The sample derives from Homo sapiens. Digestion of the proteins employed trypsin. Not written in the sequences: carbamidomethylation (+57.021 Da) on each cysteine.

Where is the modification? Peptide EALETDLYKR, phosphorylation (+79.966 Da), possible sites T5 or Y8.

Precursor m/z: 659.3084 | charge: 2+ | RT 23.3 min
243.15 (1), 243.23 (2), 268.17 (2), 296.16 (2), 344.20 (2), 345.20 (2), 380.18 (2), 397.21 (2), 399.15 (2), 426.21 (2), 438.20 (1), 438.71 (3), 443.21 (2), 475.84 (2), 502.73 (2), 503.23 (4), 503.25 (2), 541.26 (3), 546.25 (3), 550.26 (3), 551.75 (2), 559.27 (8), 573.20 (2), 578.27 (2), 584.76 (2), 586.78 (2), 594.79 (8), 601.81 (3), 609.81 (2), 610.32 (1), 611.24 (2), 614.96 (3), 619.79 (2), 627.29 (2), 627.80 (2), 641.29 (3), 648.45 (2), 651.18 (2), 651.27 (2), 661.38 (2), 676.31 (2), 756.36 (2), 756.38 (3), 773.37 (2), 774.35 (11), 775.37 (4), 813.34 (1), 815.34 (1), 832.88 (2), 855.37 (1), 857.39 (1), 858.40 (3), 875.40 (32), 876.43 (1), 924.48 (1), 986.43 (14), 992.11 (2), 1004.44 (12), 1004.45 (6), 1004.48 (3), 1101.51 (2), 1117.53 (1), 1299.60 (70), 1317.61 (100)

Compatible with y3+ at 546.25 and y5+ at 774.35: Y8. Not compatible: T5. The modification is located at Y8, i.e. EALETDLY(ph)KR.

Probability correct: 99%
Explained peaks: [(1317.61, "precursor+"), (875.40, "y6+"), (986.43, "y7-H2O+"), (1004.44, "y7+"), (774.35, "y5+"), (559.27, "y8++"), (594.79, "y9++"), (546.25, "y3+"), (550.26, "y8-H2O++"), (296.16, "b3-H2O+"), (443.21, "b4+"), (573.20, "int. TDLY(ph)"), (502.73, "y7++"), (610.32, "precursor-H3PO4++"), (857.39, "y6-H2O+"), (438.20, "y6++"), (1117.53, "y8+")]